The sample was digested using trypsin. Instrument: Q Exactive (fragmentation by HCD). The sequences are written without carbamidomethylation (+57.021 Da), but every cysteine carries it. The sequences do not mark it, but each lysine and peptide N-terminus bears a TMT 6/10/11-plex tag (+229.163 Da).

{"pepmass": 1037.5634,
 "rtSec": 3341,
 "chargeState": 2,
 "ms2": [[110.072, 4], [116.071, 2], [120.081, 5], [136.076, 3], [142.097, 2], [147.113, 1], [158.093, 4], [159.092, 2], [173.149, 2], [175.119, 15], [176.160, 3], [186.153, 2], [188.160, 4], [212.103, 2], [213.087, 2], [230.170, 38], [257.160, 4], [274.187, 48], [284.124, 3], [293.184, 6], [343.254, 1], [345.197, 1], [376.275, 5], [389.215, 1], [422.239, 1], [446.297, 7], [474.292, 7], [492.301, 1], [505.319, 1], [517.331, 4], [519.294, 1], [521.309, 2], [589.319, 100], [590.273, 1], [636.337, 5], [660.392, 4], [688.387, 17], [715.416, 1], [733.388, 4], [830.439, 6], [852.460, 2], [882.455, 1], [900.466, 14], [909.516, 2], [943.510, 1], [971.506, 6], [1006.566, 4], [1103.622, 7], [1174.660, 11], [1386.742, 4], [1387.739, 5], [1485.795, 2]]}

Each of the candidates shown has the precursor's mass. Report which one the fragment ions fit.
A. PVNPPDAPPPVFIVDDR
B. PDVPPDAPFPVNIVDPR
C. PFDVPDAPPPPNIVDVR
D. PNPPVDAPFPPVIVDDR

Option: C; peptide: PFDVPDAPPPPNIVDVR. Counting the matched b and y ions gives 1 for A, 2 for B, 15 for C and 1 for D.

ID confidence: near certain, 99%
Ion assignments:
m/z 120.081: F immonium
m/z 158.093: y1-NH3+
m/z 175.119: y1+
m/z 212.103: int PN
m/z 213.087: int PD
m/z 230.170: cleaved tag
m/z 257.160: y2-NH3+
m/z 274.187: y2+
m/z 284.124: int PDA
m/z 389.215: y3+
m/z 422.239: int PPNI
m/z 446.297: a2+
m/z 474.292: b2+
m/z 519.294: int PPPNI
m/z 521.309: int PPNIV
m/z 589.319: b3+
m/z 636.337: y12-H2O++
m/z 660.392: a4+
m/z 688.387: b4+
m/z 715.416: y6+
m/z 882.455: b6-H2O+
m/z 900.466: b6+
m/z 909.516: y8+
m/z 943.510: a7+
m/z 971.506: b7+
m/z 1006.566: y9+
m/z 1103.622: y10+
m/z 1174.660: y11+
m/z 1386.742: y13+
m/z 1387.739: y13+ iso1
m/z 1485.795: y14+